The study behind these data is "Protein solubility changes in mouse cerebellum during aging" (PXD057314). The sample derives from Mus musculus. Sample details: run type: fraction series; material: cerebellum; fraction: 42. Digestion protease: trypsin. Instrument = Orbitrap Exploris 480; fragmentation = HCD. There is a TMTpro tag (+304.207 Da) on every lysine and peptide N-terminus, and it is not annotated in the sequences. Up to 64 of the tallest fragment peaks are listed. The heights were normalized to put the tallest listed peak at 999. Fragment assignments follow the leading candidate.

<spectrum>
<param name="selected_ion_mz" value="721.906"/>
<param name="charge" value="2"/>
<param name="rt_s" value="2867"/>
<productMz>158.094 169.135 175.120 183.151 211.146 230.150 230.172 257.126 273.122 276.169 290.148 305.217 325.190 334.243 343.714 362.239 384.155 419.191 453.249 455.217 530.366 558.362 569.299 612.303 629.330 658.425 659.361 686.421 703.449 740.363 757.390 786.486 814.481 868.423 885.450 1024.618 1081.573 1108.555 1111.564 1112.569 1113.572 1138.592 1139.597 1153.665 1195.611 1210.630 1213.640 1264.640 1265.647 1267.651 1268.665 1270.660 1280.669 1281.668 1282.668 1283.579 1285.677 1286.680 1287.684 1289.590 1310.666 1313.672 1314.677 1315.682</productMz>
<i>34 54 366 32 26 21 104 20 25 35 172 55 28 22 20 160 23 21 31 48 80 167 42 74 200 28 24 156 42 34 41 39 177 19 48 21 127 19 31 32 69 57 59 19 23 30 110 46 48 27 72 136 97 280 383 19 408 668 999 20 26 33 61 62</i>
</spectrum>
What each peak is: 175.120: y1, 629.330: y5, 814.481: b5, 290.148: y2, 558.362: b3, 362.239: b1, 686.421: b4, 1081.573: y9, 530.366: a3, 612.303: y5-NH3, 305.217: whole tag, 885.450: y7, 455.217: int(PLED), 757.390: y6, 786.486: a5, 158.094: y1-NH3, 740.363: y6-NH3, 453.249: int(PVQQ), 325.190: int(PVQ), 658.425: a4, 273.122: y2-NH3, 334.243: a1, 419.191: y3, 1024.618: b7, 1153.665: b8, 868.423: y7-NH3
Suggested sequence: GPVQQPLEDR
Chance of being right: 0.99
Mods: only the fixed ones | Molecular formula: C56[13C]7H104N16[15N]2O20 | Calculated mass: 1441.7850 Da | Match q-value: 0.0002 | From protein: Eukaryotic translation initiation factor 4 gamma, 3 (Eif4g3, A0AAA9WW03) | Residues: 215-224 | Measured neutral mass: 1441.797 Da | Residues the ladder does not order: P2-V3, P6-L7